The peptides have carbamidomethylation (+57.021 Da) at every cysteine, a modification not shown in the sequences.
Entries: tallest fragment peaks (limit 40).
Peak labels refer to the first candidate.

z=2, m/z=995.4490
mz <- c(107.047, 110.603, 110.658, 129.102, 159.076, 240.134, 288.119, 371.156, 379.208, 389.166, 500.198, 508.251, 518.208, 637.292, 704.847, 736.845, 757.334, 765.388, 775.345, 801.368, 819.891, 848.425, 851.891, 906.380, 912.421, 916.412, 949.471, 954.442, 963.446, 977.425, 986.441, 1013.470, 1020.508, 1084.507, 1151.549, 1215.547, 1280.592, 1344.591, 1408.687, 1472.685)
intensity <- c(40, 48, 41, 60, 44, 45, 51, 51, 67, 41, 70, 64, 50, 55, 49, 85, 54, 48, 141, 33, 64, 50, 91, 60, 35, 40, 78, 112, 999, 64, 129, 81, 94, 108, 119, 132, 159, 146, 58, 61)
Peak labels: 379.208 -> y3, 508.251 -> y4, 637.292 -> y5, 765.388 -> y6, 912.421 -> y7, 1013.470 -> y8, 1084.507 -> y9, 1215.547 -> y10, 1344.591 -> y11, 1472.685 -> y12, 736.845 -> y12++, 801.368 -> y13++, 851.891 -> y14++, 916.412 -> y15++, 159.076 -> b2, 288.119 -> b3, 389.166 -> b4, 518.208 -> b5, 775.345 -> b7, 906.380 -> b8, 977.425 -> b9, 848.425 -> y7-CH4SO, 949.471 -> y8-CH4SO, 1020.508 -> y9-CH4SO, 1151.549 -> y10-CH4SO, 1280.592 -> y11-CH4SO, 1408.687 -> y12-CH4SO, 704.847 -> y12-CH4SO++, 819.891 -> y14-CH4SO++, 371.156 -> b4-H2O, 500.198 -> b5-H2O, 757.334 -> b7-H2O, 963.446 -> precursor-CH4SO++, 986.441 -> precursor-H2O++
Interpretation: SAETEKEMATM[Oxidation]KEEFGR, probability 0.99
Modified residues: oxidation on M11; Elemental formula: C81H132N22O32S2; Calculated monoisotopic mass: 1988.8819 Da; Mass error: +0.8 ppm; Matched intensity: 91%; Protein's organism: Homo sapiens; Observed mass: 1988.883 Da

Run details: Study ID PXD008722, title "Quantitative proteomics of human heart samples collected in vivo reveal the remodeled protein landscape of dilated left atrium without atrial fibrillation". This sample is of Homo sapiens origin. The sample: material: right atrium biopsy; clinical group: mitral valve regurgitation; fraction: 10. Proteolysis was carried out with trypsin. The instrument was Q Exactive, and the fragmentation method was HCD.